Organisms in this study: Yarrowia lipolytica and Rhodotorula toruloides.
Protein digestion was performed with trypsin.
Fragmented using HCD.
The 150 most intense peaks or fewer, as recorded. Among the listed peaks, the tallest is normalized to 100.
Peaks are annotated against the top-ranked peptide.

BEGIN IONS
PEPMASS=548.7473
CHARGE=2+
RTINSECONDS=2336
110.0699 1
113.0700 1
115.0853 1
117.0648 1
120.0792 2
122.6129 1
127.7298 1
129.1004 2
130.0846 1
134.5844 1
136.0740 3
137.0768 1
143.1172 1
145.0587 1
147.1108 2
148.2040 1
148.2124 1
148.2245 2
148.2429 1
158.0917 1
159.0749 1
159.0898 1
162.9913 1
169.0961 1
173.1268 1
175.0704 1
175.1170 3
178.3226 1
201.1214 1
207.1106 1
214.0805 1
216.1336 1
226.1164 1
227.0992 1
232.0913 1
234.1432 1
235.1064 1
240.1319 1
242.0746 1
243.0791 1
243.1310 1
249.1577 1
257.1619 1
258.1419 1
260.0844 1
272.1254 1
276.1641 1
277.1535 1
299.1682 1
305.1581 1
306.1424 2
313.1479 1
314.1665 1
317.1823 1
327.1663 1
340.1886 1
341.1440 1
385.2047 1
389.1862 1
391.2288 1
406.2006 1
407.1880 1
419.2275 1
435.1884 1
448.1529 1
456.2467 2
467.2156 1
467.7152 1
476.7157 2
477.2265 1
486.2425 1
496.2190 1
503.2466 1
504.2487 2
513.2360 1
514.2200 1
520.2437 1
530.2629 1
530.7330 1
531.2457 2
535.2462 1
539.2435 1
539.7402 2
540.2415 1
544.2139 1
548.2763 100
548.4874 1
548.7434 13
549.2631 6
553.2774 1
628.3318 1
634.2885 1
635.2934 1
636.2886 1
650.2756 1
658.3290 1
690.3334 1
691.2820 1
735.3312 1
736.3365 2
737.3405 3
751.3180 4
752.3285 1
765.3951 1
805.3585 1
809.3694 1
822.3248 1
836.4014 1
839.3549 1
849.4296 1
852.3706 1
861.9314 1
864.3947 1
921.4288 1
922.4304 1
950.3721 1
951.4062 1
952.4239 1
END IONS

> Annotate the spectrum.
  147.1108 y1
  406.2006 y3
  553.2774 y4
  690.3334 y5
  805.3585 y6
  952.4239 y7
  476.7157 y7++
  520.2437 y8++
  145.0587 b2
  544.2139 b5
  691.2820 b6
  822.3248 b7
  950.3721 b8
  129.1004 y1-H2O
  130.0846 y1-NH3
  258.1419 y2-NH3
  389.1862 y3-NH3
  117.0648 a2
  539.7402 parent-H2O++
  548.7434 parent++
  110.0699 imm. H
  120.0792 imm. F
  540.2415 parent-H2O++ M+1

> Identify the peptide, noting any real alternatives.
GSFDHFMQK [99%]

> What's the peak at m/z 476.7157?
The signal at m/z 476.7157 is annotated y7++: the last 7 residues (FDHFMQK), charge 2+.

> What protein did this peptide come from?
D-fructose-6-phosphate amidotransferase (FGENESH: predicted gene_2.173, A0A0K3C8F4, Rhodotorula toruloides), residues 2283 to 2291 (other genes whose proteins hold it: 3).

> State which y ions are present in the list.
y1, y3, y4, y5, y6, y7 and y8.